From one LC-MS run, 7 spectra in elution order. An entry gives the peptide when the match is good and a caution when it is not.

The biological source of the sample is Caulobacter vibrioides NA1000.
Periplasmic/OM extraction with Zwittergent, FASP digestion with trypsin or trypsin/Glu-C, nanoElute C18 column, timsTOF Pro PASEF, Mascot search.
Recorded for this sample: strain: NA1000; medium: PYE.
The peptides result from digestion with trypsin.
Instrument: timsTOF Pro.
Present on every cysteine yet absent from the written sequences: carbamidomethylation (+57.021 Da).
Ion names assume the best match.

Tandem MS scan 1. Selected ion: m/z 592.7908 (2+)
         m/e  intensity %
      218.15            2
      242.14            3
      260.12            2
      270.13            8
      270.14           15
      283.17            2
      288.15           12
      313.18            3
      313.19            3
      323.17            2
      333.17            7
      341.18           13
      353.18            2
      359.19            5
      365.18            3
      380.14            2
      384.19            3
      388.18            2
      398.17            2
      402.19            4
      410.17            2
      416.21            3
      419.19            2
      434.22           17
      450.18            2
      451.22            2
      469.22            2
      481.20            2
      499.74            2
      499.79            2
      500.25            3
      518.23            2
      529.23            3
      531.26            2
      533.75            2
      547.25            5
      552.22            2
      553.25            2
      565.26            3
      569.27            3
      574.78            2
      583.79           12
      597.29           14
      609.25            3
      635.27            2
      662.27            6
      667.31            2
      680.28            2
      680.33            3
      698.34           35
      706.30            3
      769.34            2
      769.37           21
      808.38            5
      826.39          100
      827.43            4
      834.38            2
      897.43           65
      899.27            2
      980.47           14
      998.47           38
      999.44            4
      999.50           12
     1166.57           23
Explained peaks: 218.15 y2+, 270.14 b3-H2O+, 288.15 b3+, 333.17 y3+, 341.18 b4-H2O+, 359.19 b4+, 380.14 int(YTD), 416.21 b5+, 434.22 y4+, 499.74 y10++, 583.79 precursor-H2O++, 597.29 y5+, 680.33 y6-H2O+, 698.34 y6+, 769.37 y7+, 808.38 y8-H2O+, 826.39 y8+, 897.43 y9+, 980.47 y10-H2O+, 998.47 y10+
Peptide candidates:
1. SVTAGATYTDAK (99%)
Calculated mass: 1183.5721 Da | Precursor error: -4.2 ppm | Bond coverage: 9 of 11 | Residues the ladder does not order: S1-V2, A11-K12

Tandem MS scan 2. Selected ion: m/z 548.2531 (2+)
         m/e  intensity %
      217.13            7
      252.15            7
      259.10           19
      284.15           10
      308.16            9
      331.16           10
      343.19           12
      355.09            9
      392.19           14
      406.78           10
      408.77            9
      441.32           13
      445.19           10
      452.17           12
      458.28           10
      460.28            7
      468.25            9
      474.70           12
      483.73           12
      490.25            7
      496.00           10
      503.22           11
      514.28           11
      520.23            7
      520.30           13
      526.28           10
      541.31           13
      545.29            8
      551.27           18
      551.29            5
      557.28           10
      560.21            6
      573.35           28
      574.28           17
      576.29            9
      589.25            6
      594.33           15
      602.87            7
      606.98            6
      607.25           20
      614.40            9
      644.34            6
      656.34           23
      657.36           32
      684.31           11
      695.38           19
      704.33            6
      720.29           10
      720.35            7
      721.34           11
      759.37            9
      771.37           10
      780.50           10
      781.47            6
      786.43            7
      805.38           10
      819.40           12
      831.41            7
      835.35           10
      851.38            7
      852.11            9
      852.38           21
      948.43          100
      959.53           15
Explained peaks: 217.13 a2+, 259.10 y2-H2O+, 331.16 int(SKD), 520.23 y4+, 576.29 b5+, 589.25 y5-H2O+, 607.25 y5+, 720.35 y6+, 819.40 b7+, 851.38 y7+, 948.43 b8+
Peptide candidates:
1. FPMLSKDEE (99%)
Calculated mass: 1094.4954 Da | Precursor error: -3.4 ppm | Bond coverage: 6 of 8 | Protein's organism: Caulobacter vibrioides | Residues the ladder does not order: F1-P2, K6-D7

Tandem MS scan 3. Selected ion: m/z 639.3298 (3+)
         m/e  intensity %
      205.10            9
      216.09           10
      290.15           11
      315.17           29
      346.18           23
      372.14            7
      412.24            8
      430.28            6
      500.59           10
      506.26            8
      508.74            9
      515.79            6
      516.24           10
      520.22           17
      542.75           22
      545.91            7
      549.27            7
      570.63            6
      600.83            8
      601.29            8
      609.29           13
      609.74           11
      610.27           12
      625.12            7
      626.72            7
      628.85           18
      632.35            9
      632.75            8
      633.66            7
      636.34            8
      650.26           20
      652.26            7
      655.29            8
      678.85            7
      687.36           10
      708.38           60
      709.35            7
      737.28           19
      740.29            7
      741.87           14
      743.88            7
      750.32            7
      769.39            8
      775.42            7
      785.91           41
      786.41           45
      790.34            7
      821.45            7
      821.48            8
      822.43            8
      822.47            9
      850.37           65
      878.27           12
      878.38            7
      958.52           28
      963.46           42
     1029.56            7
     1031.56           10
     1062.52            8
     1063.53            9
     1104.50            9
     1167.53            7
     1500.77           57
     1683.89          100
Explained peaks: 290.15 y2+, 346.18 b3+, 628.85 y12++, 633.66 precursor-NH3+++, 708.38 y6+, 741.87 y14-NH3++, 785.91 y15++, 786.41 y15++ isotope, 821.45 y7+, 958.52 y8+, 1029.56 y9+, 1683.89 y16+
Peptide candidates:
1. TMLAQDGAVAHLPAHLDR (90%)
Calculated mass: 1914.9734 Da | Precursor error: -3.0 ppm | Bond coverage: 8 of 17 | Protein's organism: Caulobacter vibrioides | Residues the ladder does not order: T1-M2, A4-D6, G7-V9, P13-L16, D17-R18

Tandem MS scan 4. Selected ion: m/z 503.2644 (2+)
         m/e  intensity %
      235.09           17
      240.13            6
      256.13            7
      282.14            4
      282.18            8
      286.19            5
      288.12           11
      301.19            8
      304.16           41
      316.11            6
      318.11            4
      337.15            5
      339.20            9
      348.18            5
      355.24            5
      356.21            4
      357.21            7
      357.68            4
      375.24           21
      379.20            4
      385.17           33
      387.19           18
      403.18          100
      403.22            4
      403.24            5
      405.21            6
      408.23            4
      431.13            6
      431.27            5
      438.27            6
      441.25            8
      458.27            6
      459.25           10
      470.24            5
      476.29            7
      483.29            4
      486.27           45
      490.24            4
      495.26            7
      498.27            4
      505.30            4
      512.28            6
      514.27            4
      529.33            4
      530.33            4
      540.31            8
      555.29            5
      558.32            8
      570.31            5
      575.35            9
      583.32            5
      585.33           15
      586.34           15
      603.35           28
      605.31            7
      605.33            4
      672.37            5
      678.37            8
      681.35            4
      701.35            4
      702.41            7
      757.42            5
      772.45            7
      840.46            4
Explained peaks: 235.09 y2+, 256.13 int(PAS), 288.12 y3-H2O+, 304.16 b3+, 357.21 int(GVTV), 375.24 a4+, 385.17 y4-H2O+, 403.18 y4+, 403.24 b4+, 405.21 int(FGVT), 486.27 b5-H2O+, 575.35 a6+, 585.33 b6-H2O+, 603.35 b6+, 840.46 b9-H2O+
Peptide candidates:
1. VFGVTVPASE (50%)

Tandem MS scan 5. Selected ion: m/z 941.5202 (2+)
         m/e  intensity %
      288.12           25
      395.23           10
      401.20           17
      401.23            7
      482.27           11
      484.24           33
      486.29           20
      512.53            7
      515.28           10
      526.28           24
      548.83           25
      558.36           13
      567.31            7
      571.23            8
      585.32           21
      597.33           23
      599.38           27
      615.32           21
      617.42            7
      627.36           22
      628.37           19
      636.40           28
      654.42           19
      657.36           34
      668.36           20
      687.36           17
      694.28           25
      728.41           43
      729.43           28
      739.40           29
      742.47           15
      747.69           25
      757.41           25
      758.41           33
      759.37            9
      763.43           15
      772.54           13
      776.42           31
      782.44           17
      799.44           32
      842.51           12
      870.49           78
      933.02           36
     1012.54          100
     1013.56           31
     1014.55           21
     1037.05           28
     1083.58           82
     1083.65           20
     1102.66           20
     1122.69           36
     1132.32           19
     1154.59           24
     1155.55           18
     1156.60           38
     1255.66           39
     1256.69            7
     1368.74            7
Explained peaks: 401.20 b4+, 558.36 y6+, 728.41 b7+, 870.49 b9+, 933.02 precursor-NH3++, 1012.54 y11+, 1083.58 y12+, 1154.59 y13+, 1255.66 y14+, 1368.74 y15+
Peptide candidates:
1. AITDILTAAPGNGEAIGGLK (90%)
Calculated mass: 1881.0207 Da | Precursor error: +2.7 ppm | Bond coverage: 7 of 19 | Protein's organism: Caulobacter vibrioides | Residues the ladder does not order: A1-D4, P10-E14, A15-K20

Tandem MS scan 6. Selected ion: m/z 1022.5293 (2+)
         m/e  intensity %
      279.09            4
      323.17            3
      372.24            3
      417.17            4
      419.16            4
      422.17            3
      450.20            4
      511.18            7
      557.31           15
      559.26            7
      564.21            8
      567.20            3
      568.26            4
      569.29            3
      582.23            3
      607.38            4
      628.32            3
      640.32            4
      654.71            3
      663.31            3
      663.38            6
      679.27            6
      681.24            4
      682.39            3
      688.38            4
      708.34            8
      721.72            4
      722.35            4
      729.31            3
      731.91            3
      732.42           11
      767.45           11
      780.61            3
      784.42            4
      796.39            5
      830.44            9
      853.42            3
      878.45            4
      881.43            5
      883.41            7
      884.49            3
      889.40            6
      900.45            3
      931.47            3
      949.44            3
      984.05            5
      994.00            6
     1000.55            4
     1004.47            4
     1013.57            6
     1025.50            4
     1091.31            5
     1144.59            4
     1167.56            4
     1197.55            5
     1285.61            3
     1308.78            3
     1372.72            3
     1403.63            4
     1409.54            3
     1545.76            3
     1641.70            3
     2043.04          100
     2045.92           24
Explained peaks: 511.18 b4+, 557.31 y5+, 564.21 b5-H2O+, 582.23 b5+, 679.27 b6+, 767.45 y16++, 784.42 y7+, 1308.78 y13+
Peptide candidates:
1. TMYDAPGIGLAAVQVGEPVR (55%)

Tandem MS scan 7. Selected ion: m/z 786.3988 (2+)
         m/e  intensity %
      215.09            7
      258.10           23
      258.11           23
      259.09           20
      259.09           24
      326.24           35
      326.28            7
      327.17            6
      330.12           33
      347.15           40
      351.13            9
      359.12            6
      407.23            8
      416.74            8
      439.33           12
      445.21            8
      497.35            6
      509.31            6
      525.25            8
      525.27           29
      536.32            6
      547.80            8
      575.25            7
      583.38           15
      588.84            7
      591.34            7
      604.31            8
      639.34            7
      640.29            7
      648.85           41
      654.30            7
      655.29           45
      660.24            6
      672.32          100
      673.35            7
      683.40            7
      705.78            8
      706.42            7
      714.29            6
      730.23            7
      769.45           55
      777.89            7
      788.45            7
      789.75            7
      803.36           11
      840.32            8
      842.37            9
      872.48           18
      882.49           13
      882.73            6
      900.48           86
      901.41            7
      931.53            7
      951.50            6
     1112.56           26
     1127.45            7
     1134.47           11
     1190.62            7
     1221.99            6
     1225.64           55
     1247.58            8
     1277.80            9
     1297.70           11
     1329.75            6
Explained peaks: 258.11 y2-H2O+, 259.09 y2-NH3+, 326.24 b3+, 330.12 y3-NH3+, 347.15 y3+, 439.33 b4+, 525.27 int(PDIAQ), 583.38 b6+, 654.30 y6-H2O+, 655.29 y6-NH3+, 672.32 y6+, 769.45 b8+, 777.89 precursor-NH3++, 803.36 y7+, 872.48 a9+, 900.48 b9+, 1112.56 b11+, 1225.64 b12+
Peptide candidates:
1. VIILGSGEMPDIAQE (99%)
Calculated mass: 1570.7913 Da | Precursor error: -5.2 ppm | Bond coverage: 7 of 14 | Protein's organism: Caulobacter vibrioides | Residues the ladder does not order: V1-I3, G5-S6, G7-E8, P10-D11, A13-E15